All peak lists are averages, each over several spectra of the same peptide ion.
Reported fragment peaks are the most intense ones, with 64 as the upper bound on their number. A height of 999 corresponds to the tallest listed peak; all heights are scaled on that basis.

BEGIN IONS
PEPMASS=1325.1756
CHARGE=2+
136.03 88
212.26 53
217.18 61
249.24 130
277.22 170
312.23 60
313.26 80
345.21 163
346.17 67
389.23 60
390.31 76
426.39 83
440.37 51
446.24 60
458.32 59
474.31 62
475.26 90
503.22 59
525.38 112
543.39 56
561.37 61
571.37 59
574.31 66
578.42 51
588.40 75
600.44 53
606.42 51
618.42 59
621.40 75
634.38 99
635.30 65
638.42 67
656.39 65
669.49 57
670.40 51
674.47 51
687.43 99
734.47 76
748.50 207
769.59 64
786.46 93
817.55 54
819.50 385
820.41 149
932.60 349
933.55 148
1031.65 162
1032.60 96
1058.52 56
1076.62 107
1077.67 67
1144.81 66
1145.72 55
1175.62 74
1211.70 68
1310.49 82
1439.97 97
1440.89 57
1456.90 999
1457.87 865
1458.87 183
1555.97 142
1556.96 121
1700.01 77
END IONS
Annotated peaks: 345.21 = y3, 474.31 = y4, 634.38 = y5, 748.50 = y6, 819.50 = y7, 932.60 = y8, 1031.65 = y9, 1144.81 = y10, 1456.90 = y13, 1555.97 = y14, 277.22 = b2, 390.31 = b3, 606.42 = b5, 734.47 = b6, 769.59 = y14-H2O++, 588.40 = b5-H2O, 817.55 = b7-H2O, 1076.62 = b10-H2O, 1175.62 = b11-H2O, 249.24 = a2, 578.42 = a5, 136.03 = imm. Y, 820.41 = y7 isotope, 1032.60 = y9 isotope, 1145.72 = y10 isotope, 1457.87 = y13 isotope, 1556.96 = y14 isotope
Candidate sequences:
- LYLSEQTDGSVPNTLVIANC[Carbamidomethyl]EVVK [0.99]
Modifications: carbamidomethylation on C20 | Intensity explained: 65% | Cleavages seen: 14 of 23 | Residues the ladder does not order: L1-Y2, S4-E5, T7-S10, P12-T14, V22-K24

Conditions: The sample derives from Zea mays. For these spectra the fragmentation method was HCD. Expect fragment mass errors of up to 0.5 m/z.